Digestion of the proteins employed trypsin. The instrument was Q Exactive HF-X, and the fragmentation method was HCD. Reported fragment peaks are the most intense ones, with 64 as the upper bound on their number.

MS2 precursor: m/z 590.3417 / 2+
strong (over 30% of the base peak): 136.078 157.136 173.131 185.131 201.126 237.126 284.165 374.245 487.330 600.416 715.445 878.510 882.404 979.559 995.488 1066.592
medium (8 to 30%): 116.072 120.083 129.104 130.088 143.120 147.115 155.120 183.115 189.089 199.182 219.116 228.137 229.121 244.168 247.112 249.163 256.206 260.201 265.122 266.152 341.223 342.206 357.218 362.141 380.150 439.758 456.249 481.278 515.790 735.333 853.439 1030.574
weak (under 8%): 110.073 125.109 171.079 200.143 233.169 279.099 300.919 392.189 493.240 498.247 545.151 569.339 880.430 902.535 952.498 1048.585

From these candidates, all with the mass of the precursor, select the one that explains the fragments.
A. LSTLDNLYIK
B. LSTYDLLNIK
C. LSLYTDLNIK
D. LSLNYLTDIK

The answer is LSTYDLLNIK, option B. Matching b and y ions: 7 for A, 11 for B, 7 for C and 5 for D.

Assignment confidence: 99%
Explained peaks: 129.104 = y1-H2O; 130.088 = y1-NH3; 136.078 = Imm-Y; 147.115 = y1; 171.079 = int ST-H2O; 173.131 = a2; 183.115 = b2-H2O; 189.089 = int ST; 200.143 = int LN-CO; 201.126 = b2; 228.137 = int LN; 229.121 = int DL; 237.126 = int TY-CO; 247.112 = int TY-H2O; 260.201 = y2; 265.122 = int TY; 279.099 = int YD; 284.165 = b3-H2O; 341.223 = int LLN; 342.206 = int DLL; 357.218 = y3-NH3; 362.141 = int TYD-H2O; 374.245 = y3; 380.150 = int TYD; 392.189 = int YDL; 439.758 = y7++; 456.249 = int DLLN; 481.278 = y8-H2O++; 487.330 = y4; 600.416 = y5; 715.445 = y6; 878.510 = y7; 979.559 = y8; 1048.585 = y9-H2O; 1066.592 = y9